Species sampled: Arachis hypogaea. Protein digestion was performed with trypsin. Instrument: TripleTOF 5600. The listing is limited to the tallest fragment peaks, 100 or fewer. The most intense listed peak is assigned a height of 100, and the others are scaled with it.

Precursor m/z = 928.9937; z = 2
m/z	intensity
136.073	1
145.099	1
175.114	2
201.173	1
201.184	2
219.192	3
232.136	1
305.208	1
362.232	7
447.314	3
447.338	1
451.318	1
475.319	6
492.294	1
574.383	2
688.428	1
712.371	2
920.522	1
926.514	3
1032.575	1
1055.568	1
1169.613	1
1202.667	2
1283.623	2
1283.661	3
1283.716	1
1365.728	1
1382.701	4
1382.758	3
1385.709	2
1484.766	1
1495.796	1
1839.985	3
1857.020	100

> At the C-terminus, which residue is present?
R, that is, arginine.

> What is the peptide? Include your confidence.
[iTRAQ8plex]-GIVNNETLGYFIGR
Posterior probability: 0.99

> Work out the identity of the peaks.
136.07 immonium Y, 232.14 y2, 362.23 b1, 475.32 b2, 492.29 y4, 574.38 b3, 688.43 b4, 712.37 y6, 926.51 y8, 1032.58 b7, 1055.57 y9, 1169.61 y10, 1202.67 b9, 1283.62 y11, 1365.73 b10, 1382.70 y12, 1495.80 y13, 1857.02 precursor

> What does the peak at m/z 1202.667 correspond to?
m/z 1202.667 corresponds to b9, i.e. the first 9 residues (GIVNNETLG), charge 1+.

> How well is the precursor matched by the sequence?
The theoretical value, m/z 929.0122, yields a relative error of -19.9 ppm.